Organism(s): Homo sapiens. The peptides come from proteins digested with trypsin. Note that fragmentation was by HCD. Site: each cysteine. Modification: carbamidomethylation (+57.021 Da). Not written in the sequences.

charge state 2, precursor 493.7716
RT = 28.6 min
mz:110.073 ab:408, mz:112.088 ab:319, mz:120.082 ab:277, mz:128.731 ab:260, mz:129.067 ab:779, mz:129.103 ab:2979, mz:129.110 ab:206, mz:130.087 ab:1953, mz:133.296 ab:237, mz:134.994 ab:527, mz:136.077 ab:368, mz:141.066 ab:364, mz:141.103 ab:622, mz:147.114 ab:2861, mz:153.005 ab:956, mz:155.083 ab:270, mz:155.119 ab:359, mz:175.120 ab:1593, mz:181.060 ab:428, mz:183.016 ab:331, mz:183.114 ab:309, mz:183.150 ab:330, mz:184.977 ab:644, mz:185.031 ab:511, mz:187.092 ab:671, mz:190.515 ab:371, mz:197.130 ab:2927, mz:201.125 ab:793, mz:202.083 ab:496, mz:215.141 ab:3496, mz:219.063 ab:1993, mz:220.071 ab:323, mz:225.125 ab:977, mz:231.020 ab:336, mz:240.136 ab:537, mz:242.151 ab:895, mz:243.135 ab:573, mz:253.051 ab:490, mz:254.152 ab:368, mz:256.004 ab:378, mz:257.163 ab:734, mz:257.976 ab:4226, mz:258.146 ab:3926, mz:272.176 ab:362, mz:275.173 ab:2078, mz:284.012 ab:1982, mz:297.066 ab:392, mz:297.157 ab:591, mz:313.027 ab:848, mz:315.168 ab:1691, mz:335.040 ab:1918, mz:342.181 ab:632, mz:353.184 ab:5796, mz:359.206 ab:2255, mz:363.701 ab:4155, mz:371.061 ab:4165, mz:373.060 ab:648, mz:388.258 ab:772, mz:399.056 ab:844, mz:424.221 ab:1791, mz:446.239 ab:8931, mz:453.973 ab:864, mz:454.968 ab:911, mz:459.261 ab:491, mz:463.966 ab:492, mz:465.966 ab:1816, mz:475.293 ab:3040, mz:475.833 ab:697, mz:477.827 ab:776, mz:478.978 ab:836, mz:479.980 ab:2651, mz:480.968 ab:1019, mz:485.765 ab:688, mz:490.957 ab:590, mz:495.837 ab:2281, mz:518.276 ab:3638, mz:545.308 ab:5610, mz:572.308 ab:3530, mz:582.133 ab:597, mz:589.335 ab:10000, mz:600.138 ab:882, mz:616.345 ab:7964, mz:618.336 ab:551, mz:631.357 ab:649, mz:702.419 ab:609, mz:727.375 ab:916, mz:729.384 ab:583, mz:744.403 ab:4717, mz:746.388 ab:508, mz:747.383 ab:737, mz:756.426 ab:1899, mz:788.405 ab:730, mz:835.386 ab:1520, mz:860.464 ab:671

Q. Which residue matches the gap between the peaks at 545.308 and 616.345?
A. Delta = 71.037; match: alanine (A) (residue mass 71.037).

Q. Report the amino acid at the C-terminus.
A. R (arginine).

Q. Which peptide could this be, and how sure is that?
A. ELQAVSPSR
Probability: 0.99

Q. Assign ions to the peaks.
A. 446.239 -> y4 | 616.345 -> y6 | 353.184 -> b3-H2O | 545.308 -> y5 | 744.403 -> y7 | 363.701 -> y7-H2O++ | 258.146 -> int. AVS | 215.141 -> a2 | 359.206 -> y3 | 424.221 -> b4-H2O | 175.120 -> y1 | 225.125 -> b2-H2O | 727.375 -> y7-NH3 | 342.181 -> y3-NH3 | 243.135 -> b2 | 240.136 -> int. AVS-H2O | 112.088 -> R-NH3 immonium

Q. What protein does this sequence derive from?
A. Asparagine synthetase domain-containing protein 1 (ASNSD1, Q9NWL6), residues 415 to 423.